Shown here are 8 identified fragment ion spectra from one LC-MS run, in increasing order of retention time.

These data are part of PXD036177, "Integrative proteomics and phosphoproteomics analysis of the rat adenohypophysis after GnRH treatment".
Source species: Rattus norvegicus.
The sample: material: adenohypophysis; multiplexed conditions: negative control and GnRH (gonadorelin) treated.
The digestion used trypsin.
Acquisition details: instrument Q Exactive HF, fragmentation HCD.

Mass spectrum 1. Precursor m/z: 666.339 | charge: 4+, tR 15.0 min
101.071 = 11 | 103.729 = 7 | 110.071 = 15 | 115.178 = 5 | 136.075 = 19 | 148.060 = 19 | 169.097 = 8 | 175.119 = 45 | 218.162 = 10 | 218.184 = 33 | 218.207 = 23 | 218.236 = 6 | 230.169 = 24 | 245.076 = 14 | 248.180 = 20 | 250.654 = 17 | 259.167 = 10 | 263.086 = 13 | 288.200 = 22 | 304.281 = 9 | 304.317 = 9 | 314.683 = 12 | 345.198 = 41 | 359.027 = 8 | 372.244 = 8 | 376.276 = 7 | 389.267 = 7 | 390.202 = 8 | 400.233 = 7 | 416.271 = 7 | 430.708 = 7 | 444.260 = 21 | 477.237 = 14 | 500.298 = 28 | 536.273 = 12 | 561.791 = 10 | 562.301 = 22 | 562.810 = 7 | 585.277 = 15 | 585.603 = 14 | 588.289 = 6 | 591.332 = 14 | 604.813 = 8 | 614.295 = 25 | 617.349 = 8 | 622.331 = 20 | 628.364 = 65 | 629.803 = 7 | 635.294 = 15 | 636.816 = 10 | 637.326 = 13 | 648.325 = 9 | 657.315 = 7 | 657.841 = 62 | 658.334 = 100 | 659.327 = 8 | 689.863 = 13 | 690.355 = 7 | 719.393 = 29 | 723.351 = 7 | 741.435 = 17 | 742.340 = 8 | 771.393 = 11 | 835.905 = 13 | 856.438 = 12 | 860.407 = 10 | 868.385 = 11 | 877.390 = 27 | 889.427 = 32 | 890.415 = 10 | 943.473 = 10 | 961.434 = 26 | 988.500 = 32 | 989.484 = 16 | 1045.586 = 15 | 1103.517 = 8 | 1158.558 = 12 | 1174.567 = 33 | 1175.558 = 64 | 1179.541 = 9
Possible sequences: {"(+229.16)-AAQQLPAPSQEHTVDHHGEGPAR": "90%"}
Calculated monoisotopic mass: 2661.3211 Da; Species: Rattus norvegicus; Residues the ladder does not order: A1-A2, P6-A7, P8-H12, T13-D15, H17-E19, G20-A22
Annotation: 175.119 is y1, 400.233 is y4, 723.351 is y7, 860.407 is y8, 430.708 is y8++, 1175.558 is y11, 588.289 is y11++, 877.390 is y16++, 585.277 is y16+++, 961.434 is y18++, 372.244 is b2, 500.298 is b3, 628.364 is b4, 741.435 is b5, 868.385 is y16-H2O++, 101.071 is Imm-Q, 110.071 is Imm-H, 230.169 is whole tag

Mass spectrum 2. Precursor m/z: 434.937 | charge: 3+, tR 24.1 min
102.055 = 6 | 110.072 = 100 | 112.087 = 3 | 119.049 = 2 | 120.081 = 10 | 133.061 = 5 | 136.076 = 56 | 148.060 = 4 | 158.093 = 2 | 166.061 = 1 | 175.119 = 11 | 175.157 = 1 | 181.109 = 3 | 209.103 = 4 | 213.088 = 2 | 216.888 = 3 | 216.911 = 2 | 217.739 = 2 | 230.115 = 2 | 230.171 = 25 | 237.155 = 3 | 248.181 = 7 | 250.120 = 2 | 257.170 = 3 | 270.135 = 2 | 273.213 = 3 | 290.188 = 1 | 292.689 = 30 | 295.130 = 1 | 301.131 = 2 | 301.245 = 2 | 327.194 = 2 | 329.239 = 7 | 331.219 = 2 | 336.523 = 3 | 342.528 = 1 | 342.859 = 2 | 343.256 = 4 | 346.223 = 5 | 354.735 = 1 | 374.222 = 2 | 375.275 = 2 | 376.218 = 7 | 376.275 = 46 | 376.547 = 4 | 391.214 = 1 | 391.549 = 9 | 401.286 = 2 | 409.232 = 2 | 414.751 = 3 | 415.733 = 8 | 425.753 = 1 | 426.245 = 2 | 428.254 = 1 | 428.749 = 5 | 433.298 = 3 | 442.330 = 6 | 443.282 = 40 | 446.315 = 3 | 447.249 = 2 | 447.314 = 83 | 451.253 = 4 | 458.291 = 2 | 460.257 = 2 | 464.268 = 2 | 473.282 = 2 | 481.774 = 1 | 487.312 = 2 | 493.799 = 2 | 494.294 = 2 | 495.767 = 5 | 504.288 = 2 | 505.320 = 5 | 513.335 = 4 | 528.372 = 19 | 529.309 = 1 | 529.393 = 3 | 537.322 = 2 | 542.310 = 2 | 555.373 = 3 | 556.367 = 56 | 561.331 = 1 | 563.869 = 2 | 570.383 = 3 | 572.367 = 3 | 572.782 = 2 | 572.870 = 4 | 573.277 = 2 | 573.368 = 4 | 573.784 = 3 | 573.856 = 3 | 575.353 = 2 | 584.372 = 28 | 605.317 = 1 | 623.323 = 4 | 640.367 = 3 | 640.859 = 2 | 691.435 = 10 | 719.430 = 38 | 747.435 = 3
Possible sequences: {"(+229.16)-VNLYHAK(+229.16)": "99%"}
Calculated monoisotopic mass: 1301.7862 Da; Species: Rattus norvegicus; Residues the ladder does not order: none
Annotation: 376.275 is y1, 447.314 is y2, 584.372 is y3, 292.689 is y3++, 747.435 is y4, 374.222 is y4++, 329.239 is b1, 443.282 is b2, 556.367 is b3, 719.430 is b4, 428.749 is b5++, 464.268 is b6++, 301.245 is a1, 528.372 is a3, 691.435 is a4, 181.109 is int. HA-CO, 209.103 is int. HA, 301.131 is int. YH, 110.072 is Imm-H, 136.076 is Imm-Y, 230.171 is whole tag

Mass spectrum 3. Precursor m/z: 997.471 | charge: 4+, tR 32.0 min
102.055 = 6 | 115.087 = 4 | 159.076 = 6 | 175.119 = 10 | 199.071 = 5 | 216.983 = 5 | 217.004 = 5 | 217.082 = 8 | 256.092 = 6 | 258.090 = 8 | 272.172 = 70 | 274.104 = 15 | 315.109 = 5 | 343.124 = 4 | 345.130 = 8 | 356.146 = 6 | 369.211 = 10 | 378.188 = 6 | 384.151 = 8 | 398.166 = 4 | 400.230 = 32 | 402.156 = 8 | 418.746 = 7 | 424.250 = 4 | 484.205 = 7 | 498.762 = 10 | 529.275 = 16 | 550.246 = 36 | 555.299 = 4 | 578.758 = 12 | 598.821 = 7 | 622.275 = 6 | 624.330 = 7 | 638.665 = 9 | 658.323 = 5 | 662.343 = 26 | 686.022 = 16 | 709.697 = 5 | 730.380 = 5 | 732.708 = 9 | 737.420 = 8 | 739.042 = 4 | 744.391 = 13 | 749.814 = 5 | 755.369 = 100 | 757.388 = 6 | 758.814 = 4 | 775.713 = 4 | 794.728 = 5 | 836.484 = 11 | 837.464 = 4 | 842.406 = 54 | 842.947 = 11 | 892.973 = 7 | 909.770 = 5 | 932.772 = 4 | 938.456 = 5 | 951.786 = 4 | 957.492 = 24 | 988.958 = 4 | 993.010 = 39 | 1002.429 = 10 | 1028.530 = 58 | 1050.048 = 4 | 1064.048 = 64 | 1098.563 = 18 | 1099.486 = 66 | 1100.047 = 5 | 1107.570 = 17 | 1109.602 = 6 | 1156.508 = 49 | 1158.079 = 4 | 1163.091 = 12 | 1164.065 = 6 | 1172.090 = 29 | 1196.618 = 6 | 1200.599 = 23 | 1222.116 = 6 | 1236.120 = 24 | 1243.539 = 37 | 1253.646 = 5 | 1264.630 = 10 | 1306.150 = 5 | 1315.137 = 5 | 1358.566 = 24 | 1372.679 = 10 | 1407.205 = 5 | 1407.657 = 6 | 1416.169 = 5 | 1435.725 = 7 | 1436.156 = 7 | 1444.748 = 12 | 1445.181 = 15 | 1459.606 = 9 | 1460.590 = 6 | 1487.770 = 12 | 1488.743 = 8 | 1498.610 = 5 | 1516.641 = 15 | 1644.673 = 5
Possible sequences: {"(+229.16)-GHAELVC(+57.02)LSGPHPVTEAAASEGAGTDSGPC(+57.02)SPEEQPR": "99%"}
Calculated monoisotopic mass: 3985.8373 Da; Species: Rattus norvegicus; Residues the ladder does not order: G1-H2, A3-E4, P11-H12, P13-T15
Annotation: 175.119 is y1, 272.172 is y2, 400.230 is y3, 529.275 is y4, 658.323 is y5, 755.369 is y6, 378.188 is y6++, 842.406 is y7, 1002.429 is y8, 1099.486 is y9, 550.246 is y9++, 1156.508 is y10, 578.758 is y10++, 1243.539 is y11, 622.275 is y11++, 1358.566 is y12, 1459.606 is y13, 1516.641 is y14, 758.814 is y14++, 1644.673 is y16, 424.250 is b2, 624.330 is b4, 737.420 is b5, 369.211 is b5++, 836.484 is b6, 418.746 is b6++, 498.762 is b7++, 1109.602 is b8, 555.299 is b8++, 1196.618 is b9, 598.821 is b9++, 1253.646 is b10, 1487.770 is b12, 744.391 is b12++, 892.973 is b15++, 957.492 is b16++, 638.665 is b16+++, 993.010 is b17++, 662.343 is b17+++, 1028.530 is b18++, 686.022 is b18+++, 1064.048 is b19++, 709.697 is b19+++, 1107.570 is b20++, 1172.090 is b21++, 1200.599 is b22++, 1236.120 is b23++, 1264.630 is b24++, 1315.137 is b25++, 1372.679 is b26++, 1416.169 is b27++, 1498.610 is y14-H2O, 749.814 is y14-H2O++, 1098.563 is b20-H2O++, 1163.091 is b21-H2O++, 1306.150 is b25-H2O++, 159.076 is int. AS, 199.071 is int. SE-H2O, 217.082 is int. SE, 256.092 is int. SEG-H2O, 258.090 is int. PC(+57.02), 274.104 is int. SEG, 356.146 is int. PEE, 484.205 is int. PEEQ, 102.055 is Imm-E

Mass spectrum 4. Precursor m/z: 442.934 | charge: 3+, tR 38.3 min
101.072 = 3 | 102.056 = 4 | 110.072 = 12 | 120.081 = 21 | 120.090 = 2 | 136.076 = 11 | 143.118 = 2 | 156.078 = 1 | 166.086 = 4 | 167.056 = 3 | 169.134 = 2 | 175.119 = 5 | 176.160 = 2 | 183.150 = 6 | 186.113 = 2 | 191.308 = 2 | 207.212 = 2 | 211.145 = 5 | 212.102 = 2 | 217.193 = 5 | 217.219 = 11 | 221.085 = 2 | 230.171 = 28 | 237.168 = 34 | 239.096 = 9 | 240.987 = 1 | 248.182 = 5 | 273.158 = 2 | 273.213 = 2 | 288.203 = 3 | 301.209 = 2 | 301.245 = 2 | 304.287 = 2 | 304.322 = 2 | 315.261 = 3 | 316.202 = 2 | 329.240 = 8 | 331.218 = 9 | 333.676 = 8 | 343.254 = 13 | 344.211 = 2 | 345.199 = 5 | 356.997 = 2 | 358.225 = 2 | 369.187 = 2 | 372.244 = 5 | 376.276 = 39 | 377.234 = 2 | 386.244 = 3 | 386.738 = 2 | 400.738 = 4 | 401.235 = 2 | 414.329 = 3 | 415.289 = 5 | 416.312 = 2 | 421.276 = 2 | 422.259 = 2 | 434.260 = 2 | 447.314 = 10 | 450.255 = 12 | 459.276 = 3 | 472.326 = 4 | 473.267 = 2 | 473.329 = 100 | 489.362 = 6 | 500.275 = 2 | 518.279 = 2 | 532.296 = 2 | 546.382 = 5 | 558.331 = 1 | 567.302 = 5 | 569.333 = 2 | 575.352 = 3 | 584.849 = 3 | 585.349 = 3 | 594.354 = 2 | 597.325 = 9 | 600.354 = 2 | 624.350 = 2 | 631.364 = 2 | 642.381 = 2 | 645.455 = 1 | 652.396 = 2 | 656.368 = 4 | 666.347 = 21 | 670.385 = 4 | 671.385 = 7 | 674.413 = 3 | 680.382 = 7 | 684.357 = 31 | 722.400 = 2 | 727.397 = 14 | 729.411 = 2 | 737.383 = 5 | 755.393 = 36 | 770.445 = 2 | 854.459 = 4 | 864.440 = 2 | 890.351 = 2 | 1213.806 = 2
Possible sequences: {"(+229.16)-GYFSAVPK(+229.16)": "98%"}
Calculated monoisotopic mass: 1325.7749 Da; Residues the ladder does not order: G1-Y2
Annotation: 376.276 is y1, 473.329 is y2, 237.168 is y2++, 450.255 is b2, 597.325 is b3, 684.357 is b4, 755.393 is b5, 854.459 is b6, 666.347 is b4-H2O, 737.383 is b5-H2O, 422.259 is a2, 569.333 is a3, 727.397 is a5, 120.081 is Imm-F, 136.076 is Imm-Y, 230.171 is whole tag

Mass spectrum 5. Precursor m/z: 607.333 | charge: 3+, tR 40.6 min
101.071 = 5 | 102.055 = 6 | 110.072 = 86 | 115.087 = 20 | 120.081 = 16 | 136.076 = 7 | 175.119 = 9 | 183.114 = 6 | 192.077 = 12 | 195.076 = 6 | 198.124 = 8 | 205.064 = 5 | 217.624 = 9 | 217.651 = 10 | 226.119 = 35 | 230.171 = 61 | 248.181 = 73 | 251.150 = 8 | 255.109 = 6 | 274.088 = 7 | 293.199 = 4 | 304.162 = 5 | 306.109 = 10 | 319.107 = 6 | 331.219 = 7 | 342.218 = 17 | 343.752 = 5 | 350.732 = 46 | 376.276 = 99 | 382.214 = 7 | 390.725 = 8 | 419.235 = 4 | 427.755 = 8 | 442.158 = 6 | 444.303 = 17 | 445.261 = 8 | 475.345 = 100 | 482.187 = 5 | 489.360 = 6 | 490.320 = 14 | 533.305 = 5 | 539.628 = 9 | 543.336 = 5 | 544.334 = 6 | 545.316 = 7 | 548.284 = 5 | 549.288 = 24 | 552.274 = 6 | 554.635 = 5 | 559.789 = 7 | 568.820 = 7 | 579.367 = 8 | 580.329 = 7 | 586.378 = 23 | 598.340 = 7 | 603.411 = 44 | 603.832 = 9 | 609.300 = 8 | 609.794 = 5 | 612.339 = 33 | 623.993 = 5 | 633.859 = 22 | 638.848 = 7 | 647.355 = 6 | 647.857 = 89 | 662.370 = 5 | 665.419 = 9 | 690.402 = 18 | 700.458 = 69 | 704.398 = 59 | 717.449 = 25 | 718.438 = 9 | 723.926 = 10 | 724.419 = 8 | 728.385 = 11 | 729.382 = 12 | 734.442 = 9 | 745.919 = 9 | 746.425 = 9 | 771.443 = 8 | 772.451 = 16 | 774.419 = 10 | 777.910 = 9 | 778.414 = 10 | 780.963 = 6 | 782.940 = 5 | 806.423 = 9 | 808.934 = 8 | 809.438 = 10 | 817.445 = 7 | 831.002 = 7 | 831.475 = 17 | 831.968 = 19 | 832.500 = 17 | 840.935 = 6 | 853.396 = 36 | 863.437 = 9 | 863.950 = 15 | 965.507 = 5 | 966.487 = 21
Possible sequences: {"(+229.16)-MFTEDLHNLNK(+229.16)": "98%"}
Calculated monoisotopic mass: 1818.9704 Da; Species: Rattus norvegicus; Residues the ladder does not order: M1-D5
Annotation: 376.276 is y1, 490.320 is y2, 603.411 is y3, 717.449 is y4, 427.755 is y5++, 853.396 is b5, 966.487 is b6, 552.274 is b7++, 609.300 is b8++, 586.378 is y3-NH3, 419.235 is y5-NH3++, 533.305 is y7-NH3++, 647.857 is y9-H2O++, 102.055 is Imm-E, 110.072 is Imm-H, 120.081 is Imm-F, 230.171 is whole tag

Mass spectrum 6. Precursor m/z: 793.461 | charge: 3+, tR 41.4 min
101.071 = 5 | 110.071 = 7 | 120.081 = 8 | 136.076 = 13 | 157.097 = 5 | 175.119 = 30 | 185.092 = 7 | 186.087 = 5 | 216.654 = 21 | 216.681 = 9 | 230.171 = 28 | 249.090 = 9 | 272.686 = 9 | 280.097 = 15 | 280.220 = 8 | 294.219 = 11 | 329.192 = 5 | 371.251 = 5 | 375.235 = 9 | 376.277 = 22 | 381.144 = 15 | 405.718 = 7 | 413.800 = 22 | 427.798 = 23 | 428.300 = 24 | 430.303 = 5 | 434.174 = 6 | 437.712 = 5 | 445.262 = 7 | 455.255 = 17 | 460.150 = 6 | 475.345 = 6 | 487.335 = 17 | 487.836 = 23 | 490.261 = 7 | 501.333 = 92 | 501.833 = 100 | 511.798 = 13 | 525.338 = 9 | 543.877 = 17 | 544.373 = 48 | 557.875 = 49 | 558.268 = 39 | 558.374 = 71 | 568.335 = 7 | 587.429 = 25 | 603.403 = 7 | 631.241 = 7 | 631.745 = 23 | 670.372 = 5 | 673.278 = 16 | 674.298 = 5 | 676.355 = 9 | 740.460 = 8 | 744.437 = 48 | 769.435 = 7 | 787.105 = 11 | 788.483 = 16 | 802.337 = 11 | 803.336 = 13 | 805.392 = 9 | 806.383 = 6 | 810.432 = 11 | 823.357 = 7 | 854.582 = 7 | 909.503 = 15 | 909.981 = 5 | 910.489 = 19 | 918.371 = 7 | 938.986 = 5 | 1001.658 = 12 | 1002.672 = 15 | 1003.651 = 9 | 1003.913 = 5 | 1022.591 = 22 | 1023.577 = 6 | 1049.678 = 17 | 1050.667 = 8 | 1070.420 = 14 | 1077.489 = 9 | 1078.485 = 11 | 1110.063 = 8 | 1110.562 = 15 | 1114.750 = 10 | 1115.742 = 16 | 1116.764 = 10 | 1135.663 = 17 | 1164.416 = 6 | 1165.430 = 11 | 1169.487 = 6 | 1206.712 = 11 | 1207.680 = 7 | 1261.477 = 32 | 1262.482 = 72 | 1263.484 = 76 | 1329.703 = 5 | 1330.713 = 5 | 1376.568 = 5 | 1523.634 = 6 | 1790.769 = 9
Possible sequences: {"(+229.16)-SQPQVTQMTVPLVHQVK(+229.16)": "90%"}
Calculated monoisotopic mass: 2377.3557 Da; Species: Rattus norvegicus; Residues the ladder does not order: S1-Q2, P3-Q4, T6-V10, P11-V13
Annotation: 376.277 is y1, 475.345 is y2, 603.403 is y3, 740.460 is y4, 1049.678 is y7, 525.338 is y7++, 445.262 is b2, 670.372 is b4, 769.435 is b5, 1329.703 is b10, 1022.591 is y16-H2O++, 101.071 is Imm-Q, 110.071 is Imm-H, 230.171 is whole tag, 1330.713 is b10 M+1
Apparently also in the isolation window: (+229.16)-K(+229.16)PGIFIPSC(+57.02)DEDGYYR (3+, m/z 792.41): 175.119 is y1, 558.268 is y4, 802.337 is y6, 854.582 is b4, 1001.658 is b5, 1261.477 is y10

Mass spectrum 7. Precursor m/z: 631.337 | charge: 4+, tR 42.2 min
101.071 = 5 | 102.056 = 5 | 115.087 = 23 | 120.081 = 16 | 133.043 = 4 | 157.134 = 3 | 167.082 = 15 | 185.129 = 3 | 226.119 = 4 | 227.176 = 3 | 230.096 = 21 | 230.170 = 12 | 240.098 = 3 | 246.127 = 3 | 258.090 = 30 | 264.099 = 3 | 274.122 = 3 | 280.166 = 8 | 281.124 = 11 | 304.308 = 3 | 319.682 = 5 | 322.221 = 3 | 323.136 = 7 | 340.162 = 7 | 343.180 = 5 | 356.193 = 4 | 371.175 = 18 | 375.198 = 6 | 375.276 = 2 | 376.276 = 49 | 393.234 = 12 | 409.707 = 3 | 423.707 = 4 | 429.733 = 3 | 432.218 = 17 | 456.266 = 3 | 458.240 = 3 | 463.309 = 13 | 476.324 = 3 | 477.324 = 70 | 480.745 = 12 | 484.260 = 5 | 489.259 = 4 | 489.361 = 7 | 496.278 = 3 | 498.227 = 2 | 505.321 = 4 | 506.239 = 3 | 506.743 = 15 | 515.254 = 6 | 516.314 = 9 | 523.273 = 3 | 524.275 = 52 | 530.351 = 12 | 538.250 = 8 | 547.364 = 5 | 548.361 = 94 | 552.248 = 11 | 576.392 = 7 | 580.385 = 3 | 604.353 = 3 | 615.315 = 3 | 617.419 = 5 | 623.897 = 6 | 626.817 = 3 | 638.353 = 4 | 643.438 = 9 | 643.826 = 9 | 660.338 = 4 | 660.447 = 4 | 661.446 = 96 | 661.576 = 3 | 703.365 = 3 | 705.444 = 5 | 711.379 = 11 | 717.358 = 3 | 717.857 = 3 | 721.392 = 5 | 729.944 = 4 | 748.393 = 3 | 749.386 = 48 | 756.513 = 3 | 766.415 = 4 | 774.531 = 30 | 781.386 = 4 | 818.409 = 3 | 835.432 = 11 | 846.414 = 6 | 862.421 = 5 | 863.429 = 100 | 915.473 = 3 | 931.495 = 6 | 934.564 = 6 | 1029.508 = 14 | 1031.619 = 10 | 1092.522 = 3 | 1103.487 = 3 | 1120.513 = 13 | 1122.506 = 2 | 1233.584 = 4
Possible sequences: {"(+229.16)-RDEIDELEGFQQQEISK(+229.16)": "90%"}
Calculated monoisotopic mass: 2521.3066 Da; Species: Rattus norvegicus; Residues the ladder does not order: R1-D5, E6-E8
Annotation: 376.276 is y1, 463.309 is y2, 576.392 is y3, 705.444 is y4, 429.733 is b5++, 615.315 is b8++, 643.826 is b9++, 717.358 is b10++, 781.386 is b11++, 638.353 is y9-H2O++, 703.365 is y10-NH3++, 101.071 is Imm-Q, 102.056 is Imm-E, 120.081 is Imm-F, 230.170 is whole tag, 717.857 is b10++ M+1

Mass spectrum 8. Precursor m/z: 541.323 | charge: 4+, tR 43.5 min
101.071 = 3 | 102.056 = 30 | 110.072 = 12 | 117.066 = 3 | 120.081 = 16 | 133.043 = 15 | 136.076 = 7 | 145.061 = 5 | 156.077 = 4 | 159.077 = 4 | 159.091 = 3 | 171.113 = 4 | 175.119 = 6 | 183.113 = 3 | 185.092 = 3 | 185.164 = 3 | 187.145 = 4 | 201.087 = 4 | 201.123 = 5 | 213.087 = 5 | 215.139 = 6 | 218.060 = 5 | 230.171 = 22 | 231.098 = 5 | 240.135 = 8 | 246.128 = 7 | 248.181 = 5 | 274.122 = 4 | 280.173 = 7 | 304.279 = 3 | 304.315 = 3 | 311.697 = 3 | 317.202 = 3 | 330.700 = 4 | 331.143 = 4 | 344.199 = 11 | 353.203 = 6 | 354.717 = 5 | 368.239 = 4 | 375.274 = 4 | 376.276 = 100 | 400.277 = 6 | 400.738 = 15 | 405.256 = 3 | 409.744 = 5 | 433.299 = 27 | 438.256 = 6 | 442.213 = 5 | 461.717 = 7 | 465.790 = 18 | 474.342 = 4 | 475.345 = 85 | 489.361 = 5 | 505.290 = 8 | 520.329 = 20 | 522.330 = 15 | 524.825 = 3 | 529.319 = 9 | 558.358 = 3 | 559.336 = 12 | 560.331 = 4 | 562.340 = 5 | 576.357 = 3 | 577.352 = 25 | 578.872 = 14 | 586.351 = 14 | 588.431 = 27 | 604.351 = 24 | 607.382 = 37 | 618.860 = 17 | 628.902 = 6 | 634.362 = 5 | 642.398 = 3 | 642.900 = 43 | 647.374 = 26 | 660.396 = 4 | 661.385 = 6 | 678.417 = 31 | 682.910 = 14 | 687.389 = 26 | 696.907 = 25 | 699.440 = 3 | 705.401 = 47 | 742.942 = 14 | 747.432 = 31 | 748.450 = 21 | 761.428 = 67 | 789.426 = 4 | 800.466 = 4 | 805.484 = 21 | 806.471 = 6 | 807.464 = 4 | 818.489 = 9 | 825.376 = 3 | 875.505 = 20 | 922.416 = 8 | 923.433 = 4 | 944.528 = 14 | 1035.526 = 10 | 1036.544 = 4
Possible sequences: {"(+229.16)-DK(+229.16)LDILGAAETGSGK(+229.16)": "99%"}
Calculated monoisotopic mass: 2161.2563 Da; Species: Rattus norvegicus; Residues the ladder does not order: D1-D4
Annotation: 376.276 is y1, 433.299 is y2, 520.329 is y3, 577.352 is y4, 465.790 is b4++, 522.330 is b5++, 578.872 is b6++, 607.382 is b7++, 642.900 is b8++, 678.417 is b9++, 742.942 is b10++, 559.336 is y4-H2O, 560.331 is y4-NH3, 280.173 is y4-H2O++, 330.700 is y5-H2O++, 789.426 is y6-H2O, 317.202 is a1, 102.056 is Imm-E, 230.171 is whole tag